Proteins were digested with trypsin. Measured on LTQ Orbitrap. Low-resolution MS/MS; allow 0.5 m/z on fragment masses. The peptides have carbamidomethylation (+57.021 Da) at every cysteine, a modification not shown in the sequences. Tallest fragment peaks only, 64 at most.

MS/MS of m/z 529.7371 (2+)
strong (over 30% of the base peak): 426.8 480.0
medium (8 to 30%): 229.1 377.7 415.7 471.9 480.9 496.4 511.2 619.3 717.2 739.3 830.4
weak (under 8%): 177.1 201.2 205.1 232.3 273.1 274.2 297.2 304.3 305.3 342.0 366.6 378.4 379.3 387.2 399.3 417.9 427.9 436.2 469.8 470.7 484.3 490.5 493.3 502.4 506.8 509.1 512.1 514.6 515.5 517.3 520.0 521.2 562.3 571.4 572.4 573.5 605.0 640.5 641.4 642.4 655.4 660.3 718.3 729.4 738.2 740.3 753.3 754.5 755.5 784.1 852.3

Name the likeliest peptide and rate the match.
{"DLLGS[+79.9663]GGFGR": "99%"}

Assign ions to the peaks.
717.2 y7, 415.7 y8^2+, 830.4 y8, 619.3 y7-H3PO4, 229.1 b2, 201.2 a2, 660.3 y6, 718.3 y7 iso1, 399.3 b4, 729.4 b8-H3PO4, 232.3 y2, 493.3 y5, 562.3 y6-H3PO4, 436.2 y4

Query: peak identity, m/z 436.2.
m/z 436.2: y4, the last 4 residues (GFGR), charge 1+.

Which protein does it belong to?
L-type lectin-domain containing receptor kinase IV.2 (LECRK42, Q9M345), residues 351 to 360 (not unique: other genes encoding it, 6).

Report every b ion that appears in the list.
b2 and b4.